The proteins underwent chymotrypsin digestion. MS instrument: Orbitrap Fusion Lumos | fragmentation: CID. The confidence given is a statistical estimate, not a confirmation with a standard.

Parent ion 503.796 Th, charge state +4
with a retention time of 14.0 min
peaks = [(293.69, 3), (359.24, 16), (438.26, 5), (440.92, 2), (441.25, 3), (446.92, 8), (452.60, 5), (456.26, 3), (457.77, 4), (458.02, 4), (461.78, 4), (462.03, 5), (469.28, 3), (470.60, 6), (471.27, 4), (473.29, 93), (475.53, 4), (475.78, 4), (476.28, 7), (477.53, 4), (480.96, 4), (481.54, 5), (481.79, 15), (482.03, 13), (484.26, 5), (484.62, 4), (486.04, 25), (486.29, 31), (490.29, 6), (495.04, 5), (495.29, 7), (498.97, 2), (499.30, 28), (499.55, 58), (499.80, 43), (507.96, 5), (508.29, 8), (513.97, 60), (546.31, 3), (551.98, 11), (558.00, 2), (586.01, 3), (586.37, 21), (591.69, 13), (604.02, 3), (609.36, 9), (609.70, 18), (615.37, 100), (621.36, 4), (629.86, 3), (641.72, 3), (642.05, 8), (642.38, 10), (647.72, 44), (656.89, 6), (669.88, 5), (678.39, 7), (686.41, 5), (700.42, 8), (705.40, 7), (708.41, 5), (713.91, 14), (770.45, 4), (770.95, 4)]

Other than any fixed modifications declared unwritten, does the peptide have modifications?
None.

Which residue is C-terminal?
Residue: leucine or isoleucine (L/I).

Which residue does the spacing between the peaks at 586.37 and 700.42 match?
A gap of 114.05 fits asparagine (N), residue mass 114.04.

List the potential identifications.
APATKKTKKTQENINARL, almost certain

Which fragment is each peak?
- y16+++, 615.37
- y4+, 473.29
- b14+++, 513.97
- precursor-H2O++++ isotope, 499.55
- y17+++, 647.72
- precursor-H2O++++ 2nd isotope, 499.80
- y17++++ isotope, 486.29
- precursor-H2O++++, 499.30
- y17++++, 486.04
- y5+, 586.37
- y3+, 359.24
- b13++, 713.91
- y15+++, 591.69
- b15+++, 551.98
- y6+, 700.42
- b13-NH3++, 705.40
- b13+++, 476.28
- b12++, 656.89
- y12++, 708.41
- b12+++, 438.26
- y16++++ isotope, 462.03
- b14++ isotope, 770.95
- b14++, 770.45
- y16++++, 461.78
- y5++, 293.69
- y4-NH3+, 456.26
- b5+, 469.28
- y14+++, 558.00